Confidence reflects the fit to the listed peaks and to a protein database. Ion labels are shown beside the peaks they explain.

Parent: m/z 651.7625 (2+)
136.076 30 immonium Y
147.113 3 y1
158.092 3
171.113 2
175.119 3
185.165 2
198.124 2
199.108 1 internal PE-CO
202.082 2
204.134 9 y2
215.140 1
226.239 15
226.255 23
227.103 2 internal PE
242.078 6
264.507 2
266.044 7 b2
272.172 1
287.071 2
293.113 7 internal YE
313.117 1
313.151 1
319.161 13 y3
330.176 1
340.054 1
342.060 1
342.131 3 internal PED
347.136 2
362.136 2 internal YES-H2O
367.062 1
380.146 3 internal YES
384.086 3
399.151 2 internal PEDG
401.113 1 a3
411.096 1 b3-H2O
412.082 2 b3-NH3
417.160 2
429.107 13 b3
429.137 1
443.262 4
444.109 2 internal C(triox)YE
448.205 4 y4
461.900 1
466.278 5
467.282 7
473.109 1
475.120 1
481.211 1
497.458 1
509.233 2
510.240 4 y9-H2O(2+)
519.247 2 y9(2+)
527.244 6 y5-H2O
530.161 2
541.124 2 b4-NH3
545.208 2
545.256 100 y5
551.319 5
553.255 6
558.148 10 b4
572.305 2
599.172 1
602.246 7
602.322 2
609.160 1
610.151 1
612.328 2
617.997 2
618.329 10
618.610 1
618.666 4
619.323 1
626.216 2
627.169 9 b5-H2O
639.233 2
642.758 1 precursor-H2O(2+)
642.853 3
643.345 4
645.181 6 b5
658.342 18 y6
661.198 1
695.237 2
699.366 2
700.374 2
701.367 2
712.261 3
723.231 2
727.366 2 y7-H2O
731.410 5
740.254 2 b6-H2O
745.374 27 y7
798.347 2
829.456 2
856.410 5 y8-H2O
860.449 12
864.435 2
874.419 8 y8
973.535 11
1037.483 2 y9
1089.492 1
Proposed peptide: NC(triox)YESLPEDGK (0.90)
Molecular formula: C52H79N13O24S
Monoisotopic mass: 1301.5082 Da
Precursor error: +1.8 ppm
Intensity explained: 60%
Bonds covered: 9 of 10
Precursor neutral mass: 1301.510 Da
Order not shown by the fragments: N1-C2

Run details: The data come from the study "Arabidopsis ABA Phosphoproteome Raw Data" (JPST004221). organism=Arabidopsis thaliana. Conditions of this sample: strain: Col-0; genotype: wild type; material: root; treatment: abscisic acid (ABA); dose: 50 µM; time: 0 min; extract: phosphopeptide enrichment (HAMMOC). Protease: trypsin. The instrument in this experiment was Q Exactive; ions were fragmented by HCD.